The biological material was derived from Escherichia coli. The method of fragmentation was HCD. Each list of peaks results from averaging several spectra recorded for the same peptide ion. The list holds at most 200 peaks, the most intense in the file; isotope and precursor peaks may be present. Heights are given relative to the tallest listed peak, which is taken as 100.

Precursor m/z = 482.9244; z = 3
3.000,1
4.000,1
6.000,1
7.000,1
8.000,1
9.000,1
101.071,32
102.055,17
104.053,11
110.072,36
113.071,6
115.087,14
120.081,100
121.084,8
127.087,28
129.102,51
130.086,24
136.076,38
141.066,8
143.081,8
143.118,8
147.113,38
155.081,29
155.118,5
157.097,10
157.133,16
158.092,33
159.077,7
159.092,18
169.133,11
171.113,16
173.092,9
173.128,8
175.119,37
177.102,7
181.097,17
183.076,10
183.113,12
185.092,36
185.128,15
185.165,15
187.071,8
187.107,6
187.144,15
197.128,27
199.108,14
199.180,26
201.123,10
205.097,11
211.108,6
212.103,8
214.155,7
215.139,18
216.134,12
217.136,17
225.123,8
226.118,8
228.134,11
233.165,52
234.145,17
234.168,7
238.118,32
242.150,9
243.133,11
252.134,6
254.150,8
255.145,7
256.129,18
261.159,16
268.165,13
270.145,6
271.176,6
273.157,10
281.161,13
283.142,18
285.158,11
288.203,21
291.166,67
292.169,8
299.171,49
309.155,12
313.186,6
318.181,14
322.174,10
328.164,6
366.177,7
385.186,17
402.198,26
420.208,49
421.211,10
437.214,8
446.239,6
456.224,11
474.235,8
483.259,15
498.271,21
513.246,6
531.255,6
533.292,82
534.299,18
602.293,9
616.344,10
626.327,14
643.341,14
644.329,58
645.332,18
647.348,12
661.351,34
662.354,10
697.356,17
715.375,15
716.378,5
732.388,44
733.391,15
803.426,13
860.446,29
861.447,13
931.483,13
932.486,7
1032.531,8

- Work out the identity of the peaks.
  147.113 = y1; 234.145 = y2; 291.166 = y3; 420.208 = y4; 533.292 = y5; 661.351 = y6; 732.388 = y7; 803.426 = y8; 860.446 = y9; 931.483 = y10; 1032.531 = y11; 261.159 = b2; 318.181 = b3; 715.375 = b8; 129.102 = y1-H2O; 130.086 = y1-NH3; 216.134 = y2-H2O; 273.157 = y3-H2O; 402.198 = y4-H2O; 643.341 = y6-H2O; 322.174 = y6-H2O²⁺; 498.271 = b5-H2O; 626.327 = b7-H2O; 233.165 = a2; 115.087 = AA-CO internal; 127.087 = GP-CO internal; 143.081 = AA internal; 155.081 = GP internal; 159.077 = EG-CO internal; 171.113 = PT-CO internal; 173.092 = TA internal; 177.102 = FG-CO internal; 181.097 = PT-H2O internal; 187.071 = EG internal; 199.108 = PT internal; 205.097 = FG internal; 214.155 = QL-CO internal; 215.139 = LE-CO internal; 225.123 = LE-H2O internal; 238.118 = GPT-H2O internal; 242.150 = QL internal; 243.133 = LE internal; 252.134 = PTA-H2O internal; 256.129 = GPT internal; 270.145 = PTA internal; 313.186 = AQL internal; 328.164 = GAAQ internal; 101.071 = Q immonium; 102.055 = E immonium; 120.081 = F immonium; 121.084 = F immonium+i; 234.168 = a2+i; 292.169 = y3+i; 421.211 = y4+i; 534.299 = y5+i; 662.354 = y6+i; 716.378 = b8+i; 733.391 = y7+i; 861.447 = y9+i; 932.486 = y10+i

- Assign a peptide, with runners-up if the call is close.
  * IFGPTAGAAQLEGSK	0.99